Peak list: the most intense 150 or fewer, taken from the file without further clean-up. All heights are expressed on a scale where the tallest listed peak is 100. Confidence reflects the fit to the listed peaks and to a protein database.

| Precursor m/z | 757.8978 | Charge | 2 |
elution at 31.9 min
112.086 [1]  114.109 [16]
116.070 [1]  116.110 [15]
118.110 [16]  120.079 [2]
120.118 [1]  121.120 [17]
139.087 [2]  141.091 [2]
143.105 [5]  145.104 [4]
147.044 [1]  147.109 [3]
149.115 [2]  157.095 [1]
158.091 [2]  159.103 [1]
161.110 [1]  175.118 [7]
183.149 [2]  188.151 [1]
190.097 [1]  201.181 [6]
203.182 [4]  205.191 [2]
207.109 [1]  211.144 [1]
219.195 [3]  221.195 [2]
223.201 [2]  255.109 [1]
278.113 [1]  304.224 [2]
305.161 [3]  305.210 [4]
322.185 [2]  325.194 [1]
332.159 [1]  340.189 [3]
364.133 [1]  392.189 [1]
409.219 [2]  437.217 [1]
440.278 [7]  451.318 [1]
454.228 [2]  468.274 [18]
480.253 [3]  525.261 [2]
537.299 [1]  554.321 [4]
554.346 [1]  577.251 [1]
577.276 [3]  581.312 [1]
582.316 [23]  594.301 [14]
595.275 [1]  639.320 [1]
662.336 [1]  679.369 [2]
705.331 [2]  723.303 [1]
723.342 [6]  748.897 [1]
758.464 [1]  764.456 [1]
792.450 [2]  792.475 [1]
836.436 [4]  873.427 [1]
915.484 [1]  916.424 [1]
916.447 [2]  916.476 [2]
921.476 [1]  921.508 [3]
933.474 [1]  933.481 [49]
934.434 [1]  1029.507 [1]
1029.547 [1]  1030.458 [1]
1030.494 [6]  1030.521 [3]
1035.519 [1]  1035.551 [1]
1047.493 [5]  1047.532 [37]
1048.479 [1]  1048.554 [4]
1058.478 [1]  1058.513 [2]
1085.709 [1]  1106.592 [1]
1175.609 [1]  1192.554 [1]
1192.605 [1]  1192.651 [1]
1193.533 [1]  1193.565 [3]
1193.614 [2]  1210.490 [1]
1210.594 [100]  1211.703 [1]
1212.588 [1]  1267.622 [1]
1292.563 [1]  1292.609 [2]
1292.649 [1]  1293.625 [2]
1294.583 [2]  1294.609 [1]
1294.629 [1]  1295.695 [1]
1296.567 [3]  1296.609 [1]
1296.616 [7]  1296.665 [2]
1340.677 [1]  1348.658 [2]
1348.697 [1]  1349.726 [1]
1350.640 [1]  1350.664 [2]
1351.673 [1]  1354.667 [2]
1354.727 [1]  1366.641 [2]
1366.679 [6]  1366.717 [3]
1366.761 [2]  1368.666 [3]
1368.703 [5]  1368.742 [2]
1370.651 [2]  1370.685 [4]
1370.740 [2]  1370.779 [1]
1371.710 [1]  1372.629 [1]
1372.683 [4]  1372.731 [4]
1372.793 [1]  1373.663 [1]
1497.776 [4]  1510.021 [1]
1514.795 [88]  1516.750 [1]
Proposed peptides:
1. (+304.21)-YNPLENASFR, 99%
Mods: an iTRAQ 8-plex tag on the N-terminus | Formula: C61[13C]7H103N18[15N]O20 | Precursor error: -1.4 ppm | Matched intensity: 56% | Protein match: SH3 domain-containing protein (NEBL, A0ABI7Y4Q7) | Protein's organism: Felis catus | Measured neutral mass: 1513.781 Da | Stretches of unproven order: none
Fragment ions:
  112.09 R-NH3 immonium
  114.11 reporter ion
  116.11 reporter ion
  118.11 reporter ion
  120.12 reporter ion
  121.12 reporter ion
  158.09 y1-NH3
  175.12 y1
  305.16 y2-NH3
  305.21 intact tag
  322.19 y2
  340.19 PLE internal
  392.19 y3-NH3
  409.22 y3
  440.28 a1
  454.23 NPLE internal
  468.27 b1
  480.25 y4
  554.32 a2
  577.28 y5-NH3
  582.32 b2
  594.30 y5
  662.34 b3-NH3
  679.37 b3
  705.33 y6-H2O
  723.34 y6
  748.90 prec-H2O^2
  764.46 a4
  792.45 b4
  836.44 y7
  915.48 y8-H2O
  916.45 y8-NH3
  921.51 b5
  933.48 y8
  1029.51 y9-H2O
  1030.49 y9-NH3
  1035.55 b6
  1047.53 y9
  1106.59 b7
  1175.61 b8-H2O
  1193.61 b8
  1340.68 b9
  1514.80 prec

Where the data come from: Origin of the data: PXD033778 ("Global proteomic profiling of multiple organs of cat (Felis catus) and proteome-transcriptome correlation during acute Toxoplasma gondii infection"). The sample comes from Felis catus. Sample details: time: 7 days post-infection. Protein digestion was performed with trypsin. Which instrument? TripleTOF 5600.